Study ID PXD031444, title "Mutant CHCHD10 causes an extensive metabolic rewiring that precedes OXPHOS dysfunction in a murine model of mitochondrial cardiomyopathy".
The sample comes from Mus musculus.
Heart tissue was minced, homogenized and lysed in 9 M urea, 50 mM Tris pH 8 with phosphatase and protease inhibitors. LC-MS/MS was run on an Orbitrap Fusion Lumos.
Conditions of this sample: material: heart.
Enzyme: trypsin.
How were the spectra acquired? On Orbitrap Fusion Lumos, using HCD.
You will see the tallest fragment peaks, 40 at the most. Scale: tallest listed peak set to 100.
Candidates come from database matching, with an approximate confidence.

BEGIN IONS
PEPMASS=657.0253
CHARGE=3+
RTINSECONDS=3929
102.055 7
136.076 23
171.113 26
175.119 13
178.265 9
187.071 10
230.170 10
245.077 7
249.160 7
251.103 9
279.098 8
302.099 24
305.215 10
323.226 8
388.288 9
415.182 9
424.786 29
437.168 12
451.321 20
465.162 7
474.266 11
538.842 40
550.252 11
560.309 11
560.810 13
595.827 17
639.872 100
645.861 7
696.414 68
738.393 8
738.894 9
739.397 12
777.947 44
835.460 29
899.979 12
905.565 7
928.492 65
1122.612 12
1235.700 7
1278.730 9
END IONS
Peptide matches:
* IGEDYISDLDQLRK[TMTpro], probability 0.99
Mods: a TMTpro tag on K14 | Theoretical neutral mass: 1968.0489 Da | Error: +2.6 ppm | Bond coverage: 9 of 13 | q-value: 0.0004 | Taxon: Mus musculus
Annotated peaks:
102.055: immonium E
136.076: immonium Y
171.113: b2
187.071: internal GE
245.077: internal ED
251.103: internal DY-CO
279.098: internal DY
302.099: internal GED
305.215: cleaved tag
415.182: b4
424.786: y4++
451.321: y1
465.162: internal GEDY
538.842: y6++
639.872: y8++
696.414: y9++
777.947: y10++
835.460: y11++
899.979: y12++
928.492: y13++
1278.730: y8